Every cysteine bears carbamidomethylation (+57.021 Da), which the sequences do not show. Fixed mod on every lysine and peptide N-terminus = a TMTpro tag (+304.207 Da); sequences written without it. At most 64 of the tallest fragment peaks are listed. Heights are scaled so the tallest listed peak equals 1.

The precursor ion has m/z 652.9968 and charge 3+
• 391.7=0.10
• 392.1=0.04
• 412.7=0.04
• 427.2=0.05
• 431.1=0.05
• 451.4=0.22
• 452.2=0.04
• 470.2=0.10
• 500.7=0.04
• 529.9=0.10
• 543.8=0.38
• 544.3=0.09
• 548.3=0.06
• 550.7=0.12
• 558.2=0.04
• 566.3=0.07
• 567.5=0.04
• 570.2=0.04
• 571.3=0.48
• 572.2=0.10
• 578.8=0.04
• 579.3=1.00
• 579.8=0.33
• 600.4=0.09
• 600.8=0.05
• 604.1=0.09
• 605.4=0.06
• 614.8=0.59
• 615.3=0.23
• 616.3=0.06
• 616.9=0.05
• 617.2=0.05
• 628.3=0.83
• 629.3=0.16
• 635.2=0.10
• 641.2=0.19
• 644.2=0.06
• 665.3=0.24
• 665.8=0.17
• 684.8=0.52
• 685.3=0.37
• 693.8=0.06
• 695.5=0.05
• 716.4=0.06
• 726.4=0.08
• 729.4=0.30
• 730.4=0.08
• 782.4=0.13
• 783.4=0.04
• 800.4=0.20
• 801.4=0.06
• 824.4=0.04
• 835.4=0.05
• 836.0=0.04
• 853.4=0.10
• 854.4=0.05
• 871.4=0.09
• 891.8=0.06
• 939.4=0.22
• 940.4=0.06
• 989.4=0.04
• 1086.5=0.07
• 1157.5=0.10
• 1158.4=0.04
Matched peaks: y5+ 571.3, y6+ +G 628.3, y7+ +T 729.4, y8+ +A 800.4, y9+ +A 871.4, b2+ +GW 548.3, b3+ +F 695.5, b4+ +E 824.4, b5+ +D 939.4, b6+ +F 1086.5, b6++ 543.8, b7+ +A 1157.5, b7++ 579.3, b8++ +A 614.8, b9++ +T 665.3, b10++ +G 693.8, b13++ +PDA 835.4, y8-H2O+ 782.4, y8-H2O++ 391.7, y9-H2O+ 853.4, b7-H2O++ 570.2, b10-H2O++ 684.8, y5+ M+1 572.2, y6+ M+1 629.3, y7+ M+1 730.4, y8+ M+1 801.4, b5+ M+1 940.4, b7+ M+1 1158.4
Suggested sequence: GWFEDFAATGPDALR
Posterior probability: 99%
Other possibilities: none close
Monoisotopic mass: 1955.9702 Da | Error: -0.8 ppm | Backbone bonds with an ion: 10 of 14 | Precursor neutral mass: 1955.969 Da

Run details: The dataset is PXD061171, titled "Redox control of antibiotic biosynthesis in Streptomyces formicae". The biological source of the sample is Streptomyces formicae. Protein digestion was performed with trypsin. Fragment spectra were generated by CID and measured on Orbitrap Eclipse. Fragment m/z values are accurate only to about 0.5.